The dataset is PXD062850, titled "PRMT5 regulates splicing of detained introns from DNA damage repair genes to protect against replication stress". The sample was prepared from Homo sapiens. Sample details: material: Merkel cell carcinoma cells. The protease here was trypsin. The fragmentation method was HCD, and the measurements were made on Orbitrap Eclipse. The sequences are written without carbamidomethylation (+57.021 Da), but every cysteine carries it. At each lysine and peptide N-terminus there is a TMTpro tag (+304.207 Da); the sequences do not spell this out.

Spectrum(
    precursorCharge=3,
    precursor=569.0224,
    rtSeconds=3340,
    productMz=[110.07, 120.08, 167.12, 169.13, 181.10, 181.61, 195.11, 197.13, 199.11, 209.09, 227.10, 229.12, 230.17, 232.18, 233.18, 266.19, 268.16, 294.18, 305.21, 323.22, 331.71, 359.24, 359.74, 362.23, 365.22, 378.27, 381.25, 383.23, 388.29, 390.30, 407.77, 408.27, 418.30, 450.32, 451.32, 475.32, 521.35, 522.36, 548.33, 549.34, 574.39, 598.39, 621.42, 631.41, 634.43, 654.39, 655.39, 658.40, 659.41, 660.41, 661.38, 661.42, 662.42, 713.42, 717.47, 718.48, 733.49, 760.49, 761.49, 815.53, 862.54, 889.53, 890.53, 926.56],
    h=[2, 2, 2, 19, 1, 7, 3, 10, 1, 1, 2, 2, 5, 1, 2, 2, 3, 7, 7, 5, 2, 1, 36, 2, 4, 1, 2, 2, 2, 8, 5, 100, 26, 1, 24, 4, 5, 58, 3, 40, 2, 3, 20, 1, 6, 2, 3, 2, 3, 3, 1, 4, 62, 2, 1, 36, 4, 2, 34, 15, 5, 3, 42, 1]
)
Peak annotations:
  451.32 y1+
  522.36 y2+
  621.42 y3+
  718.48 y4+
  359.74 y4++
  815.53 y5+
  408.27 y5++
  418.30 b1+
  549.34 b2+
  662.42 b3+
  761.49 b4+
  890.53 b5+
  926.56 y6-H2O+
  390.30 a1+
  634.43 a3+
  733.49 a4+
  862.54 a5+
  167.12 int(PP-CO)
  169.13 int(PV-CO)
  195.11 int(PP)
  197.13 int(PV)
  199.11 int(EP-CO)
  209.09 int(EP-H2O)
  227.10 int(EP)
  229.12 int(VE)
  268.16 int(PVA)
  294.18 int(PPV)
  365.22 int(PPVA)
  305.21 cleaved tag
First choice: IMLVEPPVAK
Posterior probability: 99%
PTMs: only the fixed ones; Formula: C67[13C]14H139N13[15N]4O19S; Calculated monoisotopic mass: 1704.0505 Da; Precursor error: -3.0 ppm; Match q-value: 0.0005; Protein match: Protein SON (SON, P18583); Position in protein: 289-298; Taxon: Homo sapiens; Order not fixed by the main ion series: none